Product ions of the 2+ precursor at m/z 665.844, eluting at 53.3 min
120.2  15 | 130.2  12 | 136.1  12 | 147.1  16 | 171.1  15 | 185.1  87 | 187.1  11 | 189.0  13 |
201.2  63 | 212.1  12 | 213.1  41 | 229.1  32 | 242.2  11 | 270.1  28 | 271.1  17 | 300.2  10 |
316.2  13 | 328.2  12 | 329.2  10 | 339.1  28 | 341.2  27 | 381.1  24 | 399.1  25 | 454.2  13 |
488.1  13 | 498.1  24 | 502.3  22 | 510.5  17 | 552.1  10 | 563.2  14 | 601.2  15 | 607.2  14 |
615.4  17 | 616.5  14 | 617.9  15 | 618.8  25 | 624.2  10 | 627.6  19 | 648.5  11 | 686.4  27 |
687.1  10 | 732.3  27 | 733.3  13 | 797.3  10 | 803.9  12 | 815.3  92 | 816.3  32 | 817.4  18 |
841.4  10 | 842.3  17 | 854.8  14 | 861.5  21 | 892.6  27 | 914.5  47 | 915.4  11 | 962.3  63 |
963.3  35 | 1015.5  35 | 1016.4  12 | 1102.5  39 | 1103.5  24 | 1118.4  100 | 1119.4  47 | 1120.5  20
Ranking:
1. VLGVTEMFDPSK(+8) 99%
PTMs: a heavy SILAC label on K12; Theoretical neutral mass: 1329.6730 Da; Share of listed intensity explained: 35%; Measured neutral mass: 1329.673 Da; Residues whose order the peaks leave open: V1-L2, T5-E6, P10-K12
Peaks accounted for: 1118.4 (y10); 185.1 (a2); 962.3 (y8); 1119.4 (y10 isotope); 213.1 (b2); 963.3 (y8 isotope); 339.1 (y3); 270.1 (b3); 732.3 (y6); 341.2 (a4); 601.2 (y5); 733.3 (y6 isotope); 454.2 (y4); 242.2 (a3 or y2)

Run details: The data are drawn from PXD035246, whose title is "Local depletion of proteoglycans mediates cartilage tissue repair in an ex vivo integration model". This one is from Sus scrofa domesticus. Conditions of this sample: material: articular cartilage explant; medium: SILAC DMEM with 10% dialyzed FBS, heavy arginine and lysine. Proteins were proteolysed with trypsin. The instrument was Orbitrap Fusion Lumos, and the fragmentation method was HCD. MS2 resolution: low (0.5 m/z tolerance).